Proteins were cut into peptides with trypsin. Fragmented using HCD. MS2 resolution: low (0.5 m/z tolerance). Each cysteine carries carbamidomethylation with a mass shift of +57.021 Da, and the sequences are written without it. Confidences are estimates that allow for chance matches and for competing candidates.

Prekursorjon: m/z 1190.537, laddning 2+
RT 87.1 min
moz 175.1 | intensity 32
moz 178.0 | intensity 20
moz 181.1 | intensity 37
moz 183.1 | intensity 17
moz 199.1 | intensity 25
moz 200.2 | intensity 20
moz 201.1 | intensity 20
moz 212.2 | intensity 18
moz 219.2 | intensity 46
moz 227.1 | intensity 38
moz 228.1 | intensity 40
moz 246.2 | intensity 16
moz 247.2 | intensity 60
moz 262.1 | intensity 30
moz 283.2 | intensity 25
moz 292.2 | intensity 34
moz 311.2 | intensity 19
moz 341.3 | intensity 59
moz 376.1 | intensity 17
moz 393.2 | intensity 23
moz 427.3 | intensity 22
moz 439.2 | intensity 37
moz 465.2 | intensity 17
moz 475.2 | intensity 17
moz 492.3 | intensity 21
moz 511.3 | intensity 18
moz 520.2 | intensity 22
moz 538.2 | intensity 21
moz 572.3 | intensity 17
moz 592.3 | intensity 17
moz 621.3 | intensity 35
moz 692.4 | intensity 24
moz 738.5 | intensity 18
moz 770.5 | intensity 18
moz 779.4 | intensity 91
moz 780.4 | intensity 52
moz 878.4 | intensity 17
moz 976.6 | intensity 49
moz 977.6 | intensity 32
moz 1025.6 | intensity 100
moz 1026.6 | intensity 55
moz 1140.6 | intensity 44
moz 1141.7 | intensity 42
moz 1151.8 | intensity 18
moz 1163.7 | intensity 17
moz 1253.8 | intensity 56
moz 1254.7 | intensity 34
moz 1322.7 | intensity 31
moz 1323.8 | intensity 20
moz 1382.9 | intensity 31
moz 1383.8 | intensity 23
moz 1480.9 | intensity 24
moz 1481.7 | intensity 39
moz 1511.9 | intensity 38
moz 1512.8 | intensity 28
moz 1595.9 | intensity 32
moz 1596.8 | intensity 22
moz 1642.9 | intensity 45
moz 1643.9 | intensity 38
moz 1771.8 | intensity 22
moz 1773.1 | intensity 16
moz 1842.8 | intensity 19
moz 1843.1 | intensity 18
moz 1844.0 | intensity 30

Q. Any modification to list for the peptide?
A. Negative.

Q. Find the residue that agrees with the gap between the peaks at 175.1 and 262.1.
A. Delta = 87.0; match: serine (S) (residue mass 87.0).

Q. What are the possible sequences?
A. VFYQAEMEELDFVSATEESR (confidence 0.99)

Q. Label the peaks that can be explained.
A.
175.1,y1
219.2,a2
247.2,b2
262.1,y2
520.2,y4
538.2,b4
592.3,b5-NH3
621.3,y5
692.4,y6
738.5,b6
779.4,y7
780.4,y7 iso1
878.4,y8
1025.6,y9
1026.6,y9 iso1
1140.6,y10
1253.8,y11
1254.7,y11 iso1
1382.9,y12
1383.8,y12 iso1
1511.9,y13
1512.8,y13 iso1
1642.9,y14
1643.9,y14 iso1
1771.8,y15
1842.8,y16